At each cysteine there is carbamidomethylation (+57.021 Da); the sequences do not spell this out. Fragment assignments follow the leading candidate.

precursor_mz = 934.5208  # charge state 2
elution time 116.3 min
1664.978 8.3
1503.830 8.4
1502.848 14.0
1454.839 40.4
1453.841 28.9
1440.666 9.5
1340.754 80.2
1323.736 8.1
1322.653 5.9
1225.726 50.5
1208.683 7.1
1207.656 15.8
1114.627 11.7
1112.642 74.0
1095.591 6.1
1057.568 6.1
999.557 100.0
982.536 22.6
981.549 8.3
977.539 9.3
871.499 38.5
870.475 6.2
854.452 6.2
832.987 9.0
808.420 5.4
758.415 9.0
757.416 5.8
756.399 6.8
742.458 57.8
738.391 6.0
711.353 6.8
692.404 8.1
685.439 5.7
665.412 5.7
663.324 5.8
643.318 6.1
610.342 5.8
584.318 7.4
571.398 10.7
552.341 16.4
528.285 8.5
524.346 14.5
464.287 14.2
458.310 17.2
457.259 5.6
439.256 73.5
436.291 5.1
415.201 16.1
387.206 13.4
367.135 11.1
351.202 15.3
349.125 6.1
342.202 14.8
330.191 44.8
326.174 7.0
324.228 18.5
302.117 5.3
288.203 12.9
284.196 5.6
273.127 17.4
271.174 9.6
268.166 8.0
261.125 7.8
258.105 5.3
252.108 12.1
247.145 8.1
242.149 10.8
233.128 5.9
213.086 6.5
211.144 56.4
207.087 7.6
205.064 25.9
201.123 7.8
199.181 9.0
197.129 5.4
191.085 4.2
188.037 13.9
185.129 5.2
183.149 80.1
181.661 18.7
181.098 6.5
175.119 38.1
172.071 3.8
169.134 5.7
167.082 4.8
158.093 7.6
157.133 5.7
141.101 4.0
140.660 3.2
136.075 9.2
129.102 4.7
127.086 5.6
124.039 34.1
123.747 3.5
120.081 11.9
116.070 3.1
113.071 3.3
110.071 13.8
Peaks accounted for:
m/z 175.119: y1
m/z 288.203: y2
m/z 458.310: y4
m/z 571.398: y5
m/z 685.439: y6
m/z 742.458: y7
m/z 871.499: y8
m/z 999.557: y9
m/z 1112.642: y10
m/z 1225.726: y11
m/z 1340.754: y12
m/z 1453.841: y13
m/z 205.064: b2
m/z 302.117: b3
m/z 415.201: b4
m/z 528.285: b5
m/z 643.318: b6
m/z 756.399: b7
m/z 158.093: y1-NH3
m/z 271.174: y2-NH3
m/z 981.549: y9-H2O
m/z 982.536: y9-NH3
m/z 1323.736: y12-NH3
m/z 351.202: b4-CH4SO
m/z 464.287: b5-CH4SO
m/z 738.391: b7-H2O
m/z 387.206: a4
m/z 172.071: int(GN)
m/z 183.149: int(PL-CO)
m/z 211.144: int(PL)
m/z 242.149: int(IQ)
m/z 284.196: int(LGL)
m/z 324.228: int(PLL)
m/z 342.202: int(LLD)
m/z 439.256: int(PLLD)
m/z 552.341: int(PLLDL)
m/z 1454.839: y13 iso1
Putative IDs:
* GM(ox)PLLDLIQEGNLGLIR | 99%
Modified residues: oxidation on M2
Calculated monoisotopic mass: 1867.0237 Da
Cleavages seen: 14 of 16
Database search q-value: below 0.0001
Protein: RNA polymerase sigma factor SigB (sigB, P9WGI5)
Species: Mycobacterium tuberculosis
Measured neutral mass: 1867.027 Da
Order not fixed by the main ion series: G1-M2, G14-L15

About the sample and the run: Organism: Mycobacterium tuberculosis H37Rv. The digest was prepared with trypsin. The mass spectrometer used for acquisition was Orbitrap Eclipse.